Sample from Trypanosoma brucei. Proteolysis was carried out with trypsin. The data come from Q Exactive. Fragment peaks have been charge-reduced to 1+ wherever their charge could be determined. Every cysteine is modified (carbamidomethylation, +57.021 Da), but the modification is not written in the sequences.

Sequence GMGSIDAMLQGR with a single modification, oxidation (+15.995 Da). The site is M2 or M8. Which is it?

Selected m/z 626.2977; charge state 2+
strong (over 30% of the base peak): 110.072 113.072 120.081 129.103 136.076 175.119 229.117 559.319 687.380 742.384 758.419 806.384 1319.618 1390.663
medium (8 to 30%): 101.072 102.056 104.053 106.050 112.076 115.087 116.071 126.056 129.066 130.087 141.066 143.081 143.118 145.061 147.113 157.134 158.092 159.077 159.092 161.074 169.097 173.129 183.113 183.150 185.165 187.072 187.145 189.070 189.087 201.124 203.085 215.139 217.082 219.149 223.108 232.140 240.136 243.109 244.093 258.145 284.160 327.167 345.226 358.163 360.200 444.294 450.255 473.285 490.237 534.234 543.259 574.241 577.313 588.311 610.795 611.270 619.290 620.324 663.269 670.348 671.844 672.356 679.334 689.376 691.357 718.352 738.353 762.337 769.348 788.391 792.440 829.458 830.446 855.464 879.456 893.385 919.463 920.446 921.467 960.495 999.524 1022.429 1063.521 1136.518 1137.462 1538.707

The ions b2 at 189.070, y6 at 691.357 and y7 at 806.384 fit M8 and not M2. The modification lies on M8, hence GMGSIDAM[Oxidation]LQGR.

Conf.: 99%
Fragment assignments: 101.072 imm Q; 104.053 imm M; 158.092 y1-NH3; 161.074 a2; 175.119 y1; 189.070 b2; 232.140 y2; 360.200 y3; 473.285 y4; 620.324 y5; 691.357 y6; 742.384 y7-CH4SO; 806.384 y7; 919.463 y8; 999.524 y10-CH4SO; 1063.521 y10